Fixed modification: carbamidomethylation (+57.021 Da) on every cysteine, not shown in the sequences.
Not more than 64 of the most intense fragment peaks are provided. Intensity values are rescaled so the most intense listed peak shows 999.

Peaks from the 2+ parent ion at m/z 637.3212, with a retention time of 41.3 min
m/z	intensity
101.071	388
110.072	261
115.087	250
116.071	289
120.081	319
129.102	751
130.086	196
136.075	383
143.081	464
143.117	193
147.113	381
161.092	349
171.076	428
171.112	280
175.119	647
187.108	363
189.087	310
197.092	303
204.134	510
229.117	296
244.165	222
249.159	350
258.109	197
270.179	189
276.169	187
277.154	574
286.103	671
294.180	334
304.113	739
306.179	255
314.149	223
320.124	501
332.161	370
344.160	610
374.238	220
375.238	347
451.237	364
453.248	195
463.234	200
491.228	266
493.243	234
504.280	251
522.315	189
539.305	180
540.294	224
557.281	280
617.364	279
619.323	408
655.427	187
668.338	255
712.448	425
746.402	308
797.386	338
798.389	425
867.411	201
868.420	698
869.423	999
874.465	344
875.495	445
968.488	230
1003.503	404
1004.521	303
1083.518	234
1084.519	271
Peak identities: 175.119 -> y1; 375.238 -> y3; 504.280 -> y4; 617.364 -> y5; 746.402 -> y6; 874.465 -> y7; 1003.503 -> y8; 143.081 -> b2; 493.243 -> y8-H2O^2+; 557.281 -> y9-H2O^2+; 115.087 -> a2; 101.071 -> imm. Q
Assignment: AAQEQELESLR 99%
Theoretical neutral mass: 1272.6310 Da | Mass error: -2.5 ppm | Share of listed intensity explained: 19% | Bond coverage: 8 of 10 | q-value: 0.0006 | Protein: Coiled-coil domain-containing protein 22 (Ccdc22, Q9JIG7) | Protein positions: 328-338 | Measured neutral mass: 1272.628 Da

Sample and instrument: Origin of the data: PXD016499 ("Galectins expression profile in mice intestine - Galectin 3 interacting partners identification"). Sample source (organism): Mus musculus. Sample details: strain: C57BL/6; material: jejunum enterocytes. Proteins were subjected to digestion with trypsin. Fragmentation method: HCD.